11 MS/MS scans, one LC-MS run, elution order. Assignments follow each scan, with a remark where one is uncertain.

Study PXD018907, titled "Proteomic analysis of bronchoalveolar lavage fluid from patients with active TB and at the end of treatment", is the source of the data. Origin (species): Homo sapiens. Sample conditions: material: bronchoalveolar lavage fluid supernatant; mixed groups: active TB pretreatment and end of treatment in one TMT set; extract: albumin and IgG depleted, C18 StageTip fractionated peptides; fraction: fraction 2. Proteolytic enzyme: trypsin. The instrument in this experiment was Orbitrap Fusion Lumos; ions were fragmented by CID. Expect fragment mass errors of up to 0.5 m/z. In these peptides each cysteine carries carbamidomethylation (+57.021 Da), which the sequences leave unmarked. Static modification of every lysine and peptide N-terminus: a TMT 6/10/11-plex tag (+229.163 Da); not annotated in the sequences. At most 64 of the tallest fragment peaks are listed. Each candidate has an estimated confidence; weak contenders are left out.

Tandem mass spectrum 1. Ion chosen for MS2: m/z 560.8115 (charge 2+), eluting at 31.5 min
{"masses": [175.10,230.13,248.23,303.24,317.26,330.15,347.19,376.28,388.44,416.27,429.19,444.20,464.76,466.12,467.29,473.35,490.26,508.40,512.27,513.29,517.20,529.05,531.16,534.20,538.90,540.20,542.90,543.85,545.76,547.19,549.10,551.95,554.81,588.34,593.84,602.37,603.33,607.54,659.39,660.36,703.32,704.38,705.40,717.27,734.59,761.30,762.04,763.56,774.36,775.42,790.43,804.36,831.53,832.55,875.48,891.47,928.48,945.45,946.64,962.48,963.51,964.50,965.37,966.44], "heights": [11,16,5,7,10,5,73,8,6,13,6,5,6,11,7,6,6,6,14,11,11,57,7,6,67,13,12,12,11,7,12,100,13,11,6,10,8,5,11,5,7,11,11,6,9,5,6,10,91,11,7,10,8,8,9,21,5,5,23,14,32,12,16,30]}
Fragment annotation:
* 175.10 = y1
* 347.19 = y3
* 444.20 = y4
* 602.37 = y6
* 703.32 = y7
* 804.36 = y8
* 317.26 = b1
* 774.36 = b6
* 875.48 = b7
* 946.64 = b8
* 330.15 = y3-NH3
* 588.34 = b4-H2O
* 659.39 = b5-H2O
* 928.48 = b8-H2O
* 551.95 = prec-H2O^2+
* 660.36 = b5-H2O iso1
* 775.42 = b6 iso1
Suggested sequence: STTSAPTAR
Chance of being right: 99%
Explained intensity: 40%
Cleavages seen: 7 of 8
Organism: Homo sapiens

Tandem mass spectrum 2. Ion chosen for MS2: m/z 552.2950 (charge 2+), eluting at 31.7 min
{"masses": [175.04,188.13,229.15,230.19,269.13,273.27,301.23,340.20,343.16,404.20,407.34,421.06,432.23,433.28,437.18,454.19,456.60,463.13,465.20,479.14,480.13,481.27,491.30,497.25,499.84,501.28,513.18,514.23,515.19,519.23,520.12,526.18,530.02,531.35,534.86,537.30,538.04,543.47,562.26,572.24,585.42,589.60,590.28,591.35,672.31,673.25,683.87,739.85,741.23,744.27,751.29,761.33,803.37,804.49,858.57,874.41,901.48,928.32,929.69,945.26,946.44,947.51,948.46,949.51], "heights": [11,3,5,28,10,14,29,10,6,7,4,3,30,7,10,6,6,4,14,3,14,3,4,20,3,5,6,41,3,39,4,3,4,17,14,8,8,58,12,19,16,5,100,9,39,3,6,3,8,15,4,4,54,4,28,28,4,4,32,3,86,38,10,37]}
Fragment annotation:
* 175.04 = y1
* 514.23 = y5
* 585.42 = y6
* 672.31 = y7
* 803.37 = y8
* 301.23 = b1
* 432.23 = b2
* 519.23 = b3
* 590.28 = b4
* 744.27 = b6
* 858.57 = b7
* 229.15 = y2-NH3
* 343.16 = y3-NH3
* 497.25 = y5-NH3
* 501.28 = b3-H2O
* 572.24 = b4-H2O
* 273.27 = a1
* 404.20 = a2
* 491.30 = a3
* 901.48 = a8
* 543.47 = prec-H2O^2+
* 433.28 = b2 iso1
* 515.19 = y5 iso1
* 520.12 = b3 iso1
* 591.35 = b4 iso1
* 673.25 = y7 iso1
* 804.49 = y8 iso1
Suggested sequence: AMSAPGNAR
Chance of being right: 99%
Explained intensity: 56%
Cleavages seen: 7 of 8
Organism: Homo sapiens

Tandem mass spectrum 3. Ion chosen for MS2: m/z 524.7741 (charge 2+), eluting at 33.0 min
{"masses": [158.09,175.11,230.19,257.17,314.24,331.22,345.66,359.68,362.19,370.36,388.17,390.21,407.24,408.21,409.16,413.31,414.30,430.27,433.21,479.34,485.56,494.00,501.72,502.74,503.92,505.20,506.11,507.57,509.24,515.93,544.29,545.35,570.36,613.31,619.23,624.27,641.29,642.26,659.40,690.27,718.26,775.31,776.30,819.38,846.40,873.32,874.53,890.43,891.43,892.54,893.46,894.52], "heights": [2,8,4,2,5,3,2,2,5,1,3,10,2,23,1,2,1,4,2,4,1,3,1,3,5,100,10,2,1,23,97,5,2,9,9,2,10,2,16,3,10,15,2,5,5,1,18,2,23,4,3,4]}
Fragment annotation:
* 175.11 = y1
* 331.22 = y3
* 430.27 = y4
* 544.29 = y5
* 659.40 = y6
* 390.21 = b1
* 505.20 = b2
* 619.23 = b3
* 718.26 = b4
* 775.31 = b5
* 874.53 = b6
* 314.24 = y3-NH3
* 641.29 = y6-H2O
* 362.19 = a1
* 690.27 = a4
* 846.40 = a6
* 515.93 = prec-H2O^2+
* 506.11 = b2 iso1
* 545.35 = y5 iso1
* 776.30 = b5 iso1
Suggested sequence: CN(+0.98)NVGVR
Chance of being right: 95%
Explained intensity: 74%
Cleavages seen: 6 of 6

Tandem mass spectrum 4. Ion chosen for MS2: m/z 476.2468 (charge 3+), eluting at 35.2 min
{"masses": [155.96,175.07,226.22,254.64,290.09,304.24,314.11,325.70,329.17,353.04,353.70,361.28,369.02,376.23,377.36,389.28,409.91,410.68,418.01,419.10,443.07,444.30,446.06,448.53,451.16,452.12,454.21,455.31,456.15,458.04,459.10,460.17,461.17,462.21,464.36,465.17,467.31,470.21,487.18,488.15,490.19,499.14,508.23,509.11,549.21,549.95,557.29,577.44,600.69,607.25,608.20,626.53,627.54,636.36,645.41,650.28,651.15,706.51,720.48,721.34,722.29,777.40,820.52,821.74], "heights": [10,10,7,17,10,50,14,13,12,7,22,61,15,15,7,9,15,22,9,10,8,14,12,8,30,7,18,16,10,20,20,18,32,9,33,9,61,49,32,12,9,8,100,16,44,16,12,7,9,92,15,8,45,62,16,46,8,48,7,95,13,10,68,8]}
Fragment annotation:
* 155.96 = y1
* 314.11 = y3
* 451.16 = y4
* 226.22 = y4^2+
* 508.23 = y5
* 254.64 = y5^2+
* 607.25 = y6
* 304.24 = y6^2+
* 353.70 = y7^2+
* 777.40 = y8
* 389.28 = y8^2+
* 487.18 = b2
* 650.28 = b3
* 721.34 = b4
* 820.52 = b5
* 410.68 = b5^2+
* 557.29 = b8^2+
* 600.69 = b9^2+
* 636.36 = b10^2+
* 452.12 = y4 iso1
* 488.15 = b2 iso1
* 509.11 = y5 iso1
* 608.20 = y6 iso1
* 651.15 = b3 iso1
* 722.29 = b4 iso1
Suggested sequence: EQYAVVGHSAH
Chance of being right: 99%
Explained intensity: 51%
Cleavages seen: 9 of 10
Organism: Homo sapiens

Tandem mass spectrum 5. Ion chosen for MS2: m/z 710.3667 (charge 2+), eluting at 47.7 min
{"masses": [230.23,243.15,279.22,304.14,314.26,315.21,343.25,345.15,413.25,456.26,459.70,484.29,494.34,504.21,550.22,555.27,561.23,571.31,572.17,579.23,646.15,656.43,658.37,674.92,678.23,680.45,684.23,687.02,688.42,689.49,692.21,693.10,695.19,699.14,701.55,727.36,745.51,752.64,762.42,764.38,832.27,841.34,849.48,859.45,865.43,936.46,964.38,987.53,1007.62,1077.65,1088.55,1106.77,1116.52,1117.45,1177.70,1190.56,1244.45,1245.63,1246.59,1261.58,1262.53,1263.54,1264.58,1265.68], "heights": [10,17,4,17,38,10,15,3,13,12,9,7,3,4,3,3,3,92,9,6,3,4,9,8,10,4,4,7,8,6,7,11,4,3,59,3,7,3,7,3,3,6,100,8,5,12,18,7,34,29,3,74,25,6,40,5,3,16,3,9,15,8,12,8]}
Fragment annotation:
* 304.14 = y2
* 561.23 = y4
* 762.42 = y6
* 849.48 = y7
* 964.38 = y8
* 1077.65 = y9
* 343.25 = b1
* 456.26 = b2
* 571.31 = b3
* 658.37 = b4
* 745.51 = b5
* 859.45 = b6
* 987.53 = b7
* 1116.52 = b8
* 1245.63 = b9
* 832.27 = y7-NH3
* 727.36 = b5-H2O
* 1088.55 = a8
* 701.55 = prec-H2O^2+
* 572.17 = b3 iso1
* 1117.45 = b8 iso1
* 1246.59 = b9 iso1
Suggested sequence: LLDSSNQEER
Chance of being right: 99%
Explained intensity: 50%
Cleavages seen: 9 of 9
Organism: Homo sapiens

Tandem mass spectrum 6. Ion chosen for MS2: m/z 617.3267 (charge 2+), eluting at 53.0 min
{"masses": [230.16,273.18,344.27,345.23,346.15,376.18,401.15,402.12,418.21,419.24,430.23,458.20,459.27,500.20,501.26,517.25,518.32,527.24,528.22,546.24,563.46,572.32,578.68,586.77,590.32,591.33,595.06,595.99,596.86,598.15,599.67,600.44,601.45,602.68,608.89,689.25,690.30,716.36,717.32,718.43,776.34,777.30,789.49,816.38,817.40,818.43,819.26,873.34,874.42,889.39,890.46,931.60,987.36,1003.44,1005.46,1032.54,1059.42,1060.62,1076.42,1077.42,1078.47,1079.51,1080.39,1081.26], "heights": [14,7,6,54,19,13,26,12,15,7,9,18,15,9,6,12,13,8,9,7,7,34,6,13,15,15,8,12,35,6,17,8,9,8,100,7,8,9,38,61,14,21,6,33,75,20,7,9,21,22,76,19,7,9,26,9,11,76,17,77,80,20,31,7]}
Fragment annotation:
* 418.21 = y4
* 517.25 = y5
* 776.34 = y7
* 889.39 = y8
* 345.23 = b1
* 458.20 = b2
* 717.32 = b4
* 816.38 = b5
* 873.34 = b6
* 1059.42 = b8
* 401.15 = y4-NH3
* 500.20 = y5-NH3
* 598.15 = y6-H2O
* 430.23 = a2
* 590.32 = a3
* 689.25 = a4
Suggested sequence: DLCVVGGER
Chance of being right: 99%
Explained intensity: 22%
Cleavages seen: 6 of 8
Organism: Homo sapiens

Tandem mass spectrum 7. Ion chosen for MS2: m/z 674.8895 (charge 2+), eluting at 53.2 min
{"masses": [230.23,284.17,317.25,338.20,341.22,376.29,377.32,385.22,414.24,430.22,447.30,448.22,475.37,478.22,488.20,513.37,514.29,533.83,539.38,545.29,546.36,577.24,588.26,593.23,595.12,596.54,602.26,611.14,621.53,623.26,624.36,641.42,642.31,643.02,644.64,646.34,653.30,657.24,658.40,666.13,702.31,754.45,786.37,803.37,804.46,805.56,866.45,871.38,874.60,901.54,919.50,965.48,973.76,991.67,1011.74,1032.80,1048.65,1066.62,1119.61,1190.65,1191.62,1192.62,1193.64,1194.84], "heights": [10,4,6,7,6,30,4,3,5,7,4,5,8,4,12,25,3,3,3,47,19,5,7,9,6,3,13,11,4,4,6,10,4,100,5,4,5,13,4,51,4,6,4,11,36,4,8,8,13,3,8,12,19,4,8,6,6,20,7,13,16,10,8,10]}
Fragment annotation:
* 376.29 = y1
* 475.37 = y2
* 546.36 = y3
* 338.20 = y4^2+
* 804.46 = y5
* 919.50 = y6
* 317.25 = b1
* 430.22 = b2
* 545.29 = b3
* 803.37 = b5
* 901.54 = y6-H2O
* 657.24 = b4-NH3
* 646.34 = a4
* 666.13 = prec-H2O^2+
* 377.32 = y1 iso1
* 805.56 = y5 iso1
Suggested sequence: SLN(+0.98)EEAVK
Chance of being right: 99%
Explained intensity: 36%
Cleavages seen: 7 of 7
Organism: Homo sapiens

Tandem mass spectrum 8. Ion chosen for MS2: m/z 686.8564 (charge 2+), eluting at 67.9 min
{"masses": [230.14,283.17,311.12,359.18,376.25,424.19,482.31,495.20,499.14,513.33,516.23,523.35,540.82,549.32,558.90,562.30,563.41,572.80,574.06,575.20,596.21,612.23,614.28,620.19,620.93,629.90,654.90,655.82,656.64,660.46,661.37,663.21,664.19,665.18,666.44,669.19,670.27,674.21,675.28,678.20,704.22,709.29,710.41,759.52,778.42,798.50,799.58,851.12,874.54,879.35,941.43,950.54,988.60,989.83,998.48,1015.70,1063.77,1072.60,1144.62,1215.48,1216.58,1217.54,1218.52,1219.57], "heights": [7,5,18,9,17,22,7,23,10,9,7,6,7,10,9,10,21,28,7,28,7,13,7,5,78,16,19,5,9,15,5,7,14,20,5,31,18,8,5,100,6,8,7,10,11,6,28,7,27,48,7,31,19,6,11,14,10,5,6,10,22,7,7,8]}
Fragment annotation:
* 499.14 = y4
* 614.28 = y5
* 1072.60 = y9
* 513.33 = b3
* 660.46 = b4
* 759.52 = b5
* 874.54 = b6
* 988.60 = b7
* 563.41 = b8^2+
* 620.93 = b9^2+
* 230.14 = y2-H2O
* 482.31 = y4-NH3
* 596.21 = y5-H2O
* 941.43 = y8-H2O
* 495.20 = b3-H2O
* 678.20 = prec-H2O^2+
* 661.37 = b4 iso1
Suggested sequence: ALVFVDNHDN
Chance of being right: 99%
Explained intensity: 37%
Cleavages seen: 8 of 9

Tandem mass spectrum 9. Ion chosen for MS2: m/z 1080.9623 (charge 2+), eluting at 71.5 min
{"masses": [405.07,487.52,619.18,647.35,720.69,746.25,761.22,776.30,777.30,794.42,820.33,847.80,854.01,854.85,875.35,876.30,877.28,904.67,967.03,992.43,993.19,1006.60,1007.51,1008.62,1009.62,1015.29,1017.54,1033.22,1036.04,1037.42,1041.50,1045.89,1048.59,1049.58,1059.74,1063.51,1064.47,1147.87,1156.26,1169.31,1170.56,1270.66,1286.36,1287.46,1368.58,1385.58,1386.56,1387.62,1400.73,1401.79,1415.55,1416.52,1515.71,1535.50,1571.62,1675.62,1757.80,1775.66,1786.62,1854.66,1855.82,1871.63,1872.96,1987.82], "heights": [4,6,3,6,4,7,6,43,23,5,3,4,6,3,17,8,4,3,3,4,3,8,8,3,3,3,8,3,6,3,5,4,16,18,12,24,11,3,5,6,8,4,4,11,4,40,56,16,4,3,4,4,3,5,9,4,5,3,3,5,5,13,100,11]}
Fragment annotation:
* 776.30 = y6
* 992.43 = y8
* 1286.36 = y10
* 1415.55 = y11
* 647.35 = b3
* 746.25 = b4
* 875.35 = b5
* 1006.60 = b6
* 1169.31 = b7
* 1270.66 = b8
* 1385.58 = b9
* 1571.62 = b11
* 1757.80 = b12
* 1871.63 = b13
* 1368.58 = b9-NH3
* 1854.66 = b13-NH3
* 619.18 = a3
* 777.30 = y6 iso1
* 876.30 = b5 iso1
* 1855.82 = b13-NH3 iso1
Suggested sequence: EQCVEMYTDGQ(+0.98)WNDR
Chance of being right: 45%
Other possibilities: EQCVEMYTDGQWN(+0.98)DR, probability 45%
The site of the modification is ambiguous.

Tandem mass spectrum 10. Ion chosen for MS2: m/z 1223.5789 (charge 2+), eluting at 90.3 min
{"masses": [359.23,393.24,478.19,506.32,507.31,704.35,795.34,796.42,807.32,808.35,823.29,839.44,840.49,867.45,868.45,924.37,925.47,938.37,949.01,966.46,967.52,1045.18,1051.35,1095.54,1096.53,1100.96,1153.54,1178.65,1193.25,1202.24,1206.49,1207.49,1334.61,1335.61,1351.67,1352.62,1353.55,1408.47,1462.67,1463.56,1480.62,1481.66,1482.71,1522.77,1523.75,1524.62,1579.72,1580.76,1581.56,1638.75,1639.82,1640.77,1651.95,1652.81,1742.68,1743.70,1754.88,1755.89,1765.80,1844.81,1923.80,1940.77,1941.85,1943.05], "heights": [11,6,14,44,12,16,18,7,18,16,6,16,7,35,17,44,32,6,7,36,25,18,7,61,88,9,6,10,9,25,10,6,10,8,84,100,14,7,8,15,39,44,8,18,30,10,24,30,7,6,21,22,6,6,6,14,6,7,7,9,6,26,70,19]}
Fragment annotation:
* 393.24 = y3
* 795.34 = y6
* 924.37 = y7
* 1153.54 = y9
* 1351.67 = y11
* 1480.62 = y12
* 1579.72 = y13
* 1742.68 = y14
* 1940.77 = y16
* 359.23 = b1
* 506.32 = b2
* 704.35 = b4
* 867.45 = b5
* 966.46 = b6
* 1095.54 = b7
* 1522.77 = b11
* 1651.95 = b12
* 1334.61 = y11-NH3
* 1462.67 = y12-H2O
* 1463.56 = y12-NH3
* 1923.80 = y16-NH3
* 478.19 = a2
* 839.44 = a5
* 938.37 = a6
* 507.31 = b2 iso1
* 796.42 = y6 iso1
* 868.45 = b5 iso1
* 925.47 = y7 iso1
* 967.52 = b6 iso1
* 1335.61 = y11-NH3 iso1
* 1481.66 = y12 iso1
* 1652.81 = b12 iso1
Suggested sequence: EFPTYVEPTNDEICEAFR
Chance of being right: 99%
Explained intensity: 53%
Cleavages seen: 10 of 17

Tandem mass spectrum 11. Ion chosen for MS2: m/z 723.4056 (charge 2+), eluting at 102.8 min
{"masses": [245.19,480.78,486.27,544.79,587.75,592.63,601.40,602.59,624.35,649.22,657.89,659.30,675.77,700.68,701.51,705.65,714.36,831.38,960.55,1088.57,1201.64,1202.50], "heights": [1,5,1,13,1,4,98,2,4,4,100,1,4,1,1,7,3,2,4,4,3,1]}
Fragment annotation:
* 245.19 = y2
* 486.27 = y4
* 831.38 = b6
* 960.55 = b7
* 1088.57 = b8
* 1201.64 = b9
* 544.79 = b8^2+ or y10^2+
* 714.36 = prec-H2O^2+
* 1202.50 = b9 iso1
Suggested sequence: ETSGNLEQLLL
Chance of being right: 90%
Explained intensity: 13%
Cleavages seen: 4 of 10
Organism: Homo sapiens